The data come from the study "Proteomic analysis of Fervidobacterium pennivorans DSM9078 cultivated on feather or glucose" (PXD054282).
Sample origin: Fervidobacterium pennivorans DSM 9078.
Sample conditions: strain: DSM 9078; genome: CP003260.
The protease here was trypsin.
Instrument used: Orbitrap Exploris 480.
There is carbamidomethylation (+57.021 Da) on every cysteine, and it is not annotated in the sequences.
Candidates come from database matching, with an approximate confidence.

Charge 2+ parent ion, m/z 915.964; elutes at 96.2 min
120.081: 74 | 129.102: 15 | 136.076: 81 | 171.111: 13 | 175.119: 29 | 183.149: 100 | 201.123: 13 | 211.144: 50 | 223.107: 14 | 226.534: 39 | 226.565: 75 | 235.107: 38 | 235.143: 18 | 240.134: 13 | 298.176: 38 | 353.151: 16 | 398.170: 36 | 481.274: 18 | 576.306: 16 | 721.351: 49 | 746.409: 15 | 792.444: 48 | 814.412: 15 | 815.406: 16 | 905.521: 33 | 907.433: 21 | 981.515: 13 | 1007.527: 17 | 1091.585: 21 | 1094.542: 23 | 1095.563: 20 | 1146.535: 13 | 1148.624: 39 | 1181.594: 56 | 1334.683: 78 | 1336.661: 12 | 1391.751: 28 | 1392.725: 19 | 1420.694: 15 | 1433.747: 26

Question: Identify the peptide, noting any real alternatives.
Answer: YAYVGEGWIGNLGLYR (prob. 99%)

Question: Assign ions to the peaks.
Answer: {"imm. Y": 136.076, "y1": 175.119, "b2": 235.107, "b3": 398.170, "y7": 792.444, "y8": 905.521, "y10": 1148.624, "y12": 1334.683, "y13": 1433.747}

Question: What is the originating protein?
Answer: Uncharacterized protein (Ferpe_1313, H9UCZ7), residues 740 to 755.

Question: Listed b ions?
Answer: b2 and b3.

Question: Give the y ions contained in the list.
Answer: y1, y7, y8, y10, y12 and y13.